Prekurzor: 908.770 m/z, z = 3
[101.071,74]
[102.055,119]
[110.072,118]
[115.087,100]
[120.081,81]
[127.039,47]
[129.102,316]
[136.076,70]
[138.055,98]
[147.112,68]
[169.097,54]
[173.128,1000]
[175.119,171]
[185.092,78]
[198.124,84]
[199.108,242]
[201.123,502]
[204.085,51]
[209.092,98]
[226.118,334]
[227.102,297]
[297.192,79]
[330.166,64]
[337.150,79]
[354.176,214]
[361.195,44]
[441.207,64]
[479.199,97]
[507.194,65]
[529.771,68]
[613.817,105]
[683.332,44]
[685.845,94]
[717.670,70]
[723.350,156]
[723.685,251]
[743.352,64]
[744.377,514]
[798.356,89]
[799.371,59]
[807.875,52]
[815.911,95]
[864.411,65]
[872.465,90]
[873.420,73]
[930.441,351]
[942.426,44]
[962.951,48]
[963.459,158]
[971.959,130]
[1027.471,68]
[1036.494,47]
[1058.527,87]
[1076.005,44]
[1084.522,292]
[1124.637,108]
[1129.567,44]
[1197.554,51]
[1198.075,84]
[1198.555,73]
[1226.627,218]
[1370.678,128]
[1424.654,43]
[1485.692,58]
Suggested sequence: SLEPEPQQSLEDGSPAKGEPSQAWR with an M+1 precursor - 0.90
PTMs: none | Calculated mass: 2722.2835 Da | Bonds covered: 16 of 24 | Source protein: Protein HID1 (HID1, Q8IV36) | Residues: 640-664 | Taxon: Homo sapiens | Neutral mass: 2723.288 Da (M+1 peak) | Order taken from the database: S1-L2, P4-E5, P6-Q7, Q8-S9, G13-S14, P20-A23
Fragment annotation:
101.071: immonium Q
102.055: immonium E
169.097: int PA
173.128: a2
175.119: y1
185.092: int SP
198.124: int PQ-CO
199.108: int EP-CO
201.123: b2
209.092: int EP-H2O
226.118: int PQ
227.102: int EP
297.192: int PAK
330.166: b3
354.176: int PQQ
361.195: y2
441.207: int PQQS
529.771: y9++
613.817: y11++
683.332: int PQQSLE
685.845: y13++
743.352: y14++
744.377: y6
799.371: y15-NH3++
807.875: y15++
864.411: y16++
873.420: y7
930.441: y8
962.951: y18-H2O++
963.459: y18-NH3++
971.959: y18++
1027.471: y19-NH3++
1058.527: y9
1076.005: y20-NH3++
1084.522: y20++
1129.567: y10
1197.554: y22++
1226.627: y11
1370.678: y13
1485.692: y14

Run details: Sample species: Homo sapiens. The sample: strain: ZR-75-1; material: cultured breast cancer cells; health: breast carcinoma cell line; method: label-free LC-MS/MS, Q Exactive. Enzyme used for proteolysis: trypsin. The method of fragmentation was HCD.